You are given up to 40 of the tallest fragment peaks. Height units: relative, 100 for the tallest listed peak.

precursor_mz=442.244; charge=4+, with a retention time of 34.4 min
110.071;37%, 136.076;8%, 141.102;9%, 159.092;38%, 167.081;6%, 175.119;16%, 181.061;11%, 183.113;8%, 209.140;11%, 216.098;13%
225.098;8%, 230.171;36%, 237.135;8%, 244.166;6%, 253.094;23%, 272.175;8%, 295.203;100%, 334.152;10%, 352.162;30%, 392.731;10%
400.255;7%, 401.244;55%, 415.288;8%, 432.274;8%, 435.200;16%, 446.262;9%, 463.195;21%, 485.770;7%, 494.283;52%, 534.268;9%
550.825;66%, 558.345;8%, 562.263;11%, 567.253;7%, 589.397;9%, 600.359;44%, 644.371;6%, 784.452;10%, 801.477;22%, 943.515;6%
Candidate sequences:
1) SQVDHVIWPDGK[TMT6plex]R (99%)
Molecular formula: C76[13C]4H125N22[15N]O22
Monoisotopic mass: 1764.9474 Da
Share of listed intensity explained: 80%
Bond coverage: 8 of 12
Observed mass: 1764.947 Da
Residues the ladder does not order: S1-Q2, V3-D4, P9-D10, G11-K12
Ion assignments:
175.119 y1
589.397 y3
295.203 y3²⁺
801.477 y5
401.244 y5²⁺
494.283 y6²⁺
550.825 y7²⁺
600.359 y8²⁺
446.262 y9³⁺
216.098 b2
567.253 b5
784.452 y5-NH3
392.731 y5-NH3²⁺
485.770 y6-NH3²⁺
209.140 HV-CO internal
225.098 DH-CO internal
237.135 HV internal
253.094 DH internal
352.162 VDH internal
415.288 GK[TMT6plex] internal
110.071 imm H
159.092 imm W
230.171 intact tag

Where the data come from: The biological source of the sample is Homo sapiens. The sample: material: cultured cells. Digest: trypsin. The spectra come from Orbitrap Fusion Lumos, and fragmentation was by HCD.